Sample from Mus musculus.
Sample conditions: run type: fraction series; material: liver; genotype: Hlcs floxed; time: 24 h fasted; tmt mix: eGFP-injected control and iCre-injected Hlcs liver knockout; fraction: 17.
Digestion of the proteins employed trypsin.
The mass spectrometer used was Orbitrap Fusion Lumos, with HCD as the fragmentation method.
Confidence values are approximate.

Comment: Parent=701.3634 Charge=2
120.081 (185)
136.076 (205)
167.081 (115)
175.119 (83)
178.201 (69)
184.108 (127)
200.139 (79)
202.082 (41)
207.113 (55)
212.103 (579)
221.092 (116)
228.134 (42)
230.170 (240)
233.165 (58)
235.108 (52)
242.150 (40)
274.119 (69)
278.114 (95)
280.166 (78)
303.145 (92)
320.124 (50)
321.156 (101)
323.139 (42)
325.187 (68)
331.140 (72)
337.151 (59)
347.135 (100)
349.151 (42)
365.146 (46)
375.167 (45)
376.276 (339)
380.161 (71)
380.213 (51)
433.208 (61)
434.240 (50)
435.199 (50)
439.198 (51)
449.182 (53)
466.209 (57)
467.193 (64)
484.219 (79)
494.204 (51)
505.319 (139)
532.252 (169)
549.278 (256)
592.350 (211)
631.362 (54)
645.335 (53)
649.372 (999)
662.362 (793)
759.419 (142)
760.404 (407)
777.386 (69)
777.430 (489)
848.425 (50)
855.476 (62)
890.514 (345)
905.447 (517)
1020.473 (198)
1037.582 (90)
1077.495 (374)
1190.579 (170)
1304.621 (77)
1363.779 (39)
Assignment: YGGSFLQGSEK[+229.1629], probability 99%
Mods: a TMT 6/10/11-plex tag on K11 | Precursor error: -1.2 ppm | Cleavages seen: 9 of 10 | Protein match: Complement component C6 (C6, E9Q6D8) | Residues: 429-439 | Observed mass: 1400.712 Da | Residues whose order the peaks leave open: Y1-G2
Peaks accounted for: immonium F = 120.081 | immonium Y = 136.076 | GGS internal = 202.082 | SF-CO internal = 207.113 | b2 = 221.092 | cleaved tag = 230.170 | SF internal = 235.108 | LQ internal = 242.150 | b3 = 278.114 | a4 = 337.151 | b4-H2O = 347.135 | GGSF internal = 349.151 | b4 = 365.146 | y1 = 376.276 | y5-H2O 2+ = 380.213 | b5-H2O = 494.204 | y2 = 505.319 | y3 = 592.350 | y4-H2O = 631.362 | y4 = 649.372 | y5-H2O = 759.419 | y5-NH3 = 760.404 | y5 = 777.430 | y6 = 890.514 | y7 = 1037.582